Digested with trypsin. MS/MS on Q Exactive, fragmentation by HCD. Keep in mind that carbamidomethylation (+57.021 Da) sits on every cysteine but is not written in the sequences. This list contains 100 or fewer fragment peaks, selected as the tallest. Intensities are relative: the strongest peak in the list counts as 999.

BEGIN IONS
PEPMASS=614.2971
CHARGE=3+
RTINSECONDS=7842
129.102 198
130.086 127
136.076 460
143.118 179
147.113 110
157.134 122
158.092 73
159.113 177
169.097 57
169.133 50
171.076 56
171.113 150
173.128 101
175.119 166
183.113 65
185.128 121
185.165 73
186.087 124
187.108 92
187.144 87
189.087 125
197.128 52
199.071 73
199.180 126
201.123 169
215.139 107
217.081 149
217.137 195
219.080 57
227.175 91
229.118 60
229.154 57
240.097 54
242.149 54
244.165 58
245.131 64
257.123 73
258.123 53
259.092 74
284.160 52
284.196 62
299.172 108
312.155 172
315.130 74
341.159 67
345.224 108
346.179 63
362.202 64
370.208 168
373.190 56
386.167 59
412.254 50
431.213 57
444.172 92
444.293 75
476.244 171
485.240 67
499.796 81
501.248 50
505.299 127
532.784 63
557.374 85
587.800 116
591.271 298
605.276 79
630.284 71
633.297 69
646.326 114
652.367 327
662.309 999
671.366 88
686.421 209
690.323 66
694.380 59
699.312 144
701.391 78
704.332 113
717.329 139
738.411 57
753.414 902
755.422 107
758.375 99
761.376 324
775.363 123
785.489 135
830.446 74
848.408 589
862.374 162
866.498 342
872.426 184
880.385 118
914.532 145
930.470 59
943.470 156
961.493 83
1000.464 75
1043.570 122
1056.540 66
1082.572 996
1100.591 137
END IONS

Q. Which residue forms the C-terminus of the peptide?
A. Lysine, symbol K.

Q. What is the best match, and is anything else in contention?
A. {"MIQQESYLSVADNSGAK": "very high"}

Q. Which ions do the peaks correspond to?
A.
129.102  y1-18
130.086  y1-17
136.076  Imm-Y
147.113  y1
201.123  y2-17
217.137  a2
245.131  b2
362.202  y4
370.208  internal IQQ
373.190  b3
386.167  internal QQE
476.244  y5
501.248  b4
591.271  y6
630.284  b5
662.309  y7
699.312  b6-18
761.376  y8
848.408  y9
862.374  b7-18
880.385  b7
961.493  y10

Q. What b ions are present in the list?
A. b2, b3, b4, b5 and b7.

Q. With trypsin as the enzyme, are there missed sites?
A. Zero.